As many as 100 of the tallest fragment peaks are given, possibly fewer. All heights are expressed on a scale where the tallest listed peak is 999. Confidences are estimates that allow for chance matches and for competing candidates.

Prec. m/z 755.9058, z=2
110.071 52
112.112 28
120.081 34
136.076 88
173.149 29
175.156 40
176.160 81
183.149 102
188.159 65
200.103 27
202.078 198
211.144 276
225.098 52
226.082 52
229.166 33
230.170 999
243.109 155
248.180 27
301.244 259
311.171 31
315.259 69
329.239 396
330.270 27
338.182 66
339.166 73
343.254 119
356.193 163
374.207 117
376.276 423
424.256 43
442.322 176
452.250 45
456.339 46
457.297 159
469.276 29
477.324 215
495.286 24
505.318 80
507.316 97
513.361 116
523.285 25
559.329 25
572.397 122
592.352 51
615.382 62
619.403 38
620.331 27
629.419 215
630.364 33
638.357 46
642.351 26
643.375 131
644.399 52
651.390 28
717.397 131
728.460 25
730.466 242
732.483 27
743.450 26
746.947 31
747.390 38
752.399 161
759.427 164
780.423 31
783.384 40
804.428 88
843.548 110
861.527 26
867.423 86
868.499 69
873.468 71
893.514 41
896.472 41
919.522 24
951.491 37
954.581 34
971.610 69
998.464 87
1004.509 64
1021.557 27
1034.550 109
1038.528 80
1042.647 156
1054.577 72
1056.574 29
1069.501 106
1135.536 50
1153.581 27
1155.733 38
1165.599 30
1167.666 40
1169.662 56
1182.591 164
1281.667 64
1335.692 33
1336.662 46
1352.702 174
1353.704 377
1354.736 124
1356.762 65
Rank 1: [+229.1629]-VLAMDNMMK[+229.1629] - very likely
Mods: a TMT 6/10/11-plex tag on the N-terminus and a TMT 6/10/11-plex tag on K9
Molecular formula: C59[13C]8H117N13[15N]2O17S3
Calculated monoisotopic mass: 1509.8123 Da
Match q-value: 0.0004
Precursor neutral mass: 1509.797 Da
Peaks accounted for: 376.276: y1; 507.316: y2; 638.357: y3; 752.399: y4; 867.423: y5; 998.464: y6; 1069.501: y7; 1182.591: y8; 329.239: b1; 442.322: b2; 513.361: b3; 644.399: b4; 759.427: b5; 873.468: b6; 1004.509: b7; 301.244: a1; 230.170: tag ion

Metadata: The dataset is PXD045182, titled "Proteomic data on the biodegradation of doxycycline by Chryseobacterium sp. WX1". Source organism: Chryseobacterium sp. P567. The sample: strain: WX1; material: cells; time: 24 h; medium: doxycycline degradation medium. Proteins were digested with trypsin. Instrument used: Orbitrap Exploris 480. Fragmentation used: HCD.